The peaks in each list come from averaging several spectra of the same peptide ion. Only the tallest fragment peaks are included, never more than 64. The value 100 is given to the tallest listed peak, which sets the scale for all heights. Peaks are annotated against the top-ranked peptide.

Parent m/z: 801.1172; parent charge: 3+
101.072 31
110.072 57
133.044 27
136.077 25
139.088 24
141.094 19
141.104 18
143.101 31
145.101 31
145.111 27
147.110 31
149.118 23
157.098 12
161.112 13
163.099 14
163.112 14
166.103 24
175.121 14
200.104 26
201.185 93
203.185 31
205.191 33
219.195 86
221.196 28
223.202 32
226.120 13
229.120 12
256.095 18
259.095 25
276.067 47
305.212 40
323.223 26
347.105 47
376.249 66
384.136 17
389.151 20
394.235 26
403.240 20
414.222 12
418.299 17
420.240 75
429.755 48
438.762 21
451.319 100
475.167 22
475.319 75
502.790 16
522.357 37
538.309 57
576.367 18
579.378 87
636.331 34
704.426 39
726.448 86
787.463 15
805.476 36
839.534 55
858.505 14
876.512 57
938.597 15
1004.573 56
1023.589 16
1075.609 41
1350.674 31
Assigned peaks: 451.319 y1, 522.357 y2, 579.378 y3, 726.448 y4, 839.534 y5, 938.597 y6, 376.249 b1, 475.319 b2, 576.367 b3, 704.426 b4, 805.476 b5, 876.512 b6, 1004.573 b7, 1075.609 b8, 1350.674 b10, 787.463 b5-H2O, 858.505 b6-H2O, 347.105 AC(cam)D internal, 389.151 C(cam)DL internal, 475.167 QAC(cam)D internal, 101.072 Q immonium, 133.044 C(cam) immonium, 305.212 intact tag
First choice: (itraq8)-AVTQTAQAC(cam)DLVIFGAK(itraq8) (firm)
Modifications: an iTRAQ 8-plex tag on the N-terminus, carbamidomethylation on C9 and an iTRAQ 8-plex tag on K17
Protein's organism: Escherichia coli

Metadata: In terms of species, the sample is from Escherichia coli. Note that fragmentation was by HCD.